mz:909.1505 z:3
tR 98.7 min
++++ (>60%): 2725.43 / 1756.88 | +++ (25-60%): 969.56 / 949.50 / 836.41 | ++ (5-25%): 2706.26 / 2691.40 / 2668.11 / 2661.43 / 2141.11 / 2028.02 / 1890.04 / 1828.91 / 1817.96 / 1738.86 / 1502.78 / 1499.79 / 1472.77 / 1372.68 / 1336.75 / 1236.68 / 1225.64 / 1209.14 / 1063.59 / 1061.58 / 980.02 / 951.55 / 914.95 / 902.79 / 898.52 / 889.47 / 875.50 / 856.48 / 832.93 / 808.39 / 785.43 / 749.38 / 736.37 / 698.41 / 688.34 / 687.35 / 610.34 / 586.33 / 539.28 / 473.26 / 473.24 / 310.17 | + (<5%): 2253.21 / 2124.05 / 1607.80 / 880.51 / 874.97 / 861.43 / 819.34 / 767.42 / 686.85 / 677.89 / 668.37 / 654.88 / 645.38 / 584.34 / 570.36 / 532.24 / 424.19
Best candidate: IDKLVESLAPSTVM[+15.9949]YLLSYIYYK 0.99
Modified residues: oxidation on M14
Calculated mass: 2724.4336 Da
Bonds covered: 13 of 22
Precursor neutral mass: 2724.430 Da
Order not fixed by the main ion series: I1-E6, P10-T12, Y15-L16, Y22-K23
Fragment matches: 1756.88 -> y14, 2725.43 -> precursor, 969.56 -> b9, 836.41 -> y6, 949.50 -> y7, 1225.64 -> y9, 1236.68 -> b12-H2O, 473.24 -> y3, 785.43 -> b7, 1372.68 -> y10, 898.52 -> b8, 749.38 -> y5, 2028.02 -> y17, 586.33 -> y4, 310.17 -> y2, 951.55 -> b9-H2O, 1890.04 -> b17, 698.41 -> b6, 1738.86 -> y14-H2O, 736.37 -> y11 2+, 687.35 -> y10 2+ 13C, 980.02 -> b18-H2O 2+, 424.19 -> internal M[+15.9949]YL, 668.37 -> b13-H2O 2+, 767.42 -> b7-H2O, 2253.21 -> b20, 880.51 -> b8-H2O, 686.85 -> y10 2+

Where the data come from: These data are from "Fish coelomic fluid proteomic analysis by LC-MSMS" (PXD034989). Digestion of the proteins employed trypsin. Instrument of acquisition: timsTOF Pro.